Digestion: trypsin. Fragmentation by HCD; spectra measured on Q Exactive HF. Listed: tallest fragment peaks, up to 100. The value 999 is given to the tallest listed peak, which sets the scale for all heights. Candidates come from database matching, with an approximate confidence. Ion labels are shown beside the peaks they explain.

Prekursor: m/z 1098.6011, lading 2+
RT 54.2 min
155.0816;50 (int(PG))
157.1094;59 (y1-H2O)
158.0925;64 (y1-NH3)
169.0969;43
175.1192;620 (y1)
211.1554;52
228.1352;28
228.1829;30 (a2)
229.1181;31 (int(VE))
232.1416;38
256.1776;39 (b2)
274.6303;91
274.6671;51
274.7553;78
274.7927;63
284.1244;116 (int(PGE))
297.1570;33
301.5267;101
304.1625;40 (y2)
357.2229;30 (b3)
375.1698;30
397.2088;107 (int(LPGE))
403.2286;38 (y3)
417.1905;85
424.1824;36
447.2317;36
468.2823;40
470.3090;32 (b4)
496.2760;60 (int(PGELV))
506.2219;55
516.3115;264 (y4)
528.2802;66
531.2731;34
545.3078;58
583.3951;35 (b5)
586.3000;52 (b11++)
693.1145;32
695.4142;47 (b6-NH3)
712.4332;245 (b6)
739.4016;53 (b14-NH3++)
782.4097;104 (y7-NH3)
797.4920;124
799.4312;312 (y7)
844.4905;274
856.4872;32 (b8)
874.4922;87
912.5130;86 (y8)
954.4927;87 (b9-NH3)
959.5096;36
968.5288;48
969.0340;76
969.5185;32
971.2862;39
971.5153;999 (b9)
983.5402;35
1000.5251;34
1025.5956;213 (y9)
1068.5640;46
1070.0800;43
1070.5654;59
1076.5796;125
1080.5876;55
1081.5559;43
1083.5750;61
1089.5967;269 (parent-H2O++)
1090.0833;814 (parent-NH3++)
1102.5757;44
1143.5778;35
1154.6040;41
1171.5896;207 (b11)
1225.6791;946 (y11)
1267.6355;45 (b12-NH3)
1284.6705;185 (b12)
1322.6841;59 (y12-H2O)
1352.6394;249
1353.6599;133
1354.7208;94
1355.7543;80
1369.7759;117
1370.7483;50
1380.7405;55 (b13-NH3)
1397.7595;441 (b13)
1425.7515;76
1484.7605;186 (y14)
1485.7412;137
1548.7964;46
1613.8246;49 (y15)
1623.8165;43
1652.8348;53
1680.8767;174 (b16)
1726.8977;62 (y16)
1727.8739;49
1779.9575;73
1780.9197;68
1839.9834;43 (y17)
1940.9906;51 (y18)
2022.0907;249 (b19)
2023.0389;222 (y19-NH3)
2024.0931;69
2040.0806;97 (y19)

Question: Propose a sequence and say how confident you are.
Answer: RVTIIESGDAELLPGELVER, probability 99%

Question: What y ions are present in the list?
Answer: y1, y2, y3, y4, y7, y8, y9, y11, y14, y15, y16, y17, y18 and y19.

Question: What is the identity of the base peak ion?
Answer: The peak at m/z 971.5153 belongs to b9, i.e. the first 9 residues (RVTIIESGD), charge 1+.

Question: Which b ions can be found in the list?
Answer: b2, b3, b4, b5, b6, b8, b9, b11, b12, b13, b16 and b19.